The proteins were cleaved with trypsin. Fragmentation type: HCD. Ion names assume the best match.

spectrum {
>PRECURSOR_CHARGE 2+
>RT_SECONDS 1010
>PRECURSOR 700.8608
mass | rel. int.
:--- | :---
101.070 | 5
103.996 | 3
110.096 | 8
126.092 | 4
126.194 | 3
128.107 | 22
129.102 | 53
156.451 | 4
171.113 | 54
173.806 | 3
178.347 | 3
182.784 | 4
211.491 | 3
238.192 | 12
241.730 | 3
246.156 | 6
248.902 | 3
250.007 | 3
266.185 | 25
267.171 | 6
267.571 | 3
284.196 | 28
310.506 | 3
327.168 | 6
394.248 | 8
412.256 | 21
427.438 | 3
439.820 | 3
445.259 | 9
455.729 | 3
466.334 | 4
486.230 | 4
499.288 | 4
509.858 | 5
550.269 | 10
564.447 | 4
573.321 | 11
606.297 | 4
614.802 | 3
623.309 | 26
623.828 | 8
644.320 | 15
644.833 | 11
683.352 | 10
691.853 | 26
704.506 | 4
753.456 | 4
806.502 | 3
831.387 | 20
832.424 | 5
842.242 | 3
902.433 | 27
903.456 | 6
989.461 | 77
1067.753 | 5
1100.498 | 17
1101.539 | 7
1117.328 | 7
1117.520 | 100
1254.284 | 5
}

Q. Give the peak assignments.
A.
ion	m/z
y2	246.16
y4	445.26
y5	573.32
y7	831.39
y8	902.43
y9	989.46
y10	1117.52
y11²⁺	623.31
b2	284.20
b3	412.26
b4	499.29
y9-H2O²⁺	486.23
y10-NH3	1100.50
y10-H2O²⁺	550.27
y11-NH3²⁺	614.80
b2-H2O	266.19
b2-NH3	267.17
b3-H2O	394.25
a1	128.11
p-H2O²⁺	691.85
Imm-Q	101.07

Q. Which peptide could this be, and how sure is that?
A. (+42.01)-LKQSAEEQAQAR
How sure: high

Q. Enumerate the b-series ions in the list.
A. b2, b3 and b4.

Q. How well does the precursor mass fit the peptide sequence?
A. That is an error of +1.1 ppm, since the calculated m/z is 700.8601.